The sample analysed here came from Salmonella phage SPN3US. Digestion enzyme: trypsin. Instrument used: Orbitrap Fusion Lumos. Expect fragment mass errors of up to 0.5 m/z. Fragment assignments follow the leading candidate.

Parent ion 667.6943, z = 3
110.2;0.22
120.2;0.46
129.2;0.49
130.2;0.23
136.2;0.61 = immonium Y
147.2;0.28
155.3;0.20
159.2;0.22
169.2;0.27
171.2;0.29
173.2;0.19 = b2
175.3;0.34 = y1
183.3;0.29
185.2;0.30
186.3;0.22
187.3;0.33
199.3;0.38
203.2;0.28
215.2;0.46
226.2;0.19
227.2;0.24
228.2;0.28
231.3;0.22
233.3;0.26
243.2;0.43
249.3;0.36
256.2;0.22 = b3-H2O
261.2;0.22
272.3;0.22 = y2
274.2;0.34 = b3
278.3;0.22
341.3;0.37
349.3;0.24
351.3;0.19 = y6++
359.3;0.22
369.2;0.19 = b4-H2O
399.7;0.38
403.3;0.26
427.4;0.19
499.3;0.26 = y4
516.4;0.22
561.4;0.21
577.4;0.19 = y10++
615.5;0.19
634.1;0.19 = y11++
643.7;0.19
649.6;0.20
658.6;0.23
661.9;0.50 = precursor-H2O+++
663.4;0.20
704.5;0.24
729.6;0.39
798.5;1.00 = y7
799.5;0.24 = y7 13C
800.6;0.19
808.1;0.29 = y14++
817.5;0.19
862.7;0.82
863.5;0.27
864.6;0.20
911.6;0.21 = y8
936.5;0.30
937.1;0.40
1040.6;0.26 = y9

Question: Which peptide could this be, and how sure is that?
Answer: GDTINYALLEIPSDKVPR, 0.99

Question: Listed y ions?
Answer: y1, y2, y4, y6, y7, y8, y9, y10, y11 and y14.

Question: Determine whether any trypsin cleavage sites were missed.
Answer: missed=1; after K15.

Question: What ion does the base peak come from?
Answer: The ion at m/z 798.5 is y7, corresponding to the last 7 residues (PSDKVPR), charge 1+.